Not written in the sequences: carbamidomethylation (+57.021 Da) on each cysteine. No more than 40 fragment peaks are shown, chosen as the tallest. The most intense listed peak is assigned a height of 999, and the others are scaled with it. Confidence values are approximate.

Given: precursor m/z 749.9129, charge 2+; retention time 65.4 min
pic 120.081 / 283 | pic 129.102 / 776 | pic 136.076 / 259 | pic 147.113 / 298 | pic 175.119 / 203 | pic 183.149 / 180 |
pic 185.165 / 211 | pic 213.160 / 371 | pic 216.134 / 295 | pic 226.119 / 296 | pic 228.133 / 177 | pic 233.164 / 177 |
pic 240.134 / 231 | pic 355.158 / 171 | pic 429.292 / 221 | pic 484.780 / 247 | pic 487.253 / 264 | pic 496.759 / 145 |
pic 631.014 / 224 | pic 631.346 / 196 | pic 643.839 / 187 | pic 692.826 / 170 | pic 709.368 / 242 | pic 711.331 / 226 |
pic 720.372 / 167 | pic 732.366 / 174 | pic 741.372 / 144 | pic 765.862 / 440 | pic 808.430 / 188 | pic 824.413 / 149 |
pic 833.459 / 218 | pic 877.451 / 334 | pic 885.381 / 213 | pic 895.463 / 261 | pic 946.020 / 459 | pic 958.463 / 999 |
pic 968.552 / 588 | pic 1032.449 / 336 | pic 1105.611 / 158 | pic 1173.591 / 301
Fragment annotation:
175.119  y1+
732.366  y5+
958.463  y7+
1173.591  y9+
643.839  y10++
213.160  b2+
185.165  a2+
Peptide: VLISKPELEWER
Confidence in the match: 90%
Close rivals: none found
Modifications: none
Elemental formula: C69H111N17O20
Intensity explained: 22%
Bond coverage: 5 of 11
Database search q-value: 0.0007
Observed mass: 1497.811 Da

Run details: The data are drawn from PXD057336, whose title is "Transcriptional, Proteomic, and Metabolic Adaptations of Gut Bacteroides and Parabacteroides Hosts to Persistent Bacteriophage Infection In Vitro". The proteins underwent trypsin digestion. The fragmentation method was HCD, and the measurements were made on Orbitrap Exploris 480.